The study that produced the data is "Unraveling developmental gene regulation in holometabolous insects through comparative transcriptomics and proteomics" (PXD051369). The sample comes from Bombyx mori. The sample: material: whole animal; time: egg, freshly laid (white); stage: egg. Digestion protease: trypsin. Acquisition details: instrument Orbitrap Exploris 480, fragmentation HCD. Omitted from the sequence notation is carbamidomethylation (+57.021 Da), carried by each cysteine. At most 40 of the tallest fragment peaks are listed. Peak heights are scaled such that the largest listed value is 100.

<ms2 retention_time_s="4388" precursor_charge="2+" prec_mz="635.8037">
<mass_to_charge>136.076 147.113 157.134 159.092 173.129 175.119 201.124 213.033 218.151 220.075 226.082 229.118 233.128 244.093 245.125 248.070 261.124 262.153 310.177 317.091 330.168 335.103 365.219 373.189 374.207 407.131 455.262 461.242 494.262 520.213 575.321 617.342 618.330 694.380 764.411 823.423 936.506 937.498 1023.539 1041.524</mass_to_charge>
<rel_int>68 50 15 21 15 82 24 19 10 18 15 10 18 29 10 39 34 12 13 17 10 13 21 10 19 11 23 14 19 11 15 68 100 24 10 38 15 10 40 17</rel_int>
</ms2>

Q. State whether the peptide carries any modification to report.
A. No modifications to list.

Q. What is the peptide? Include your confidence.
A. SCSIESIEFAK
Probability correct: 0.99
Next best: none found

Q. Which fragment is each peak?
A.
147.11  y1
201.12  y2-NH3
218.15  y2
220.08  a2
248.07  b2
317.09  b3-H2O
330.17  internal SIE
335.10  b3
365.22  y3
461.24  internal IEFA
494.26  y4
694.38  y6
823.42  y7
936.51  y8
1023.54  y9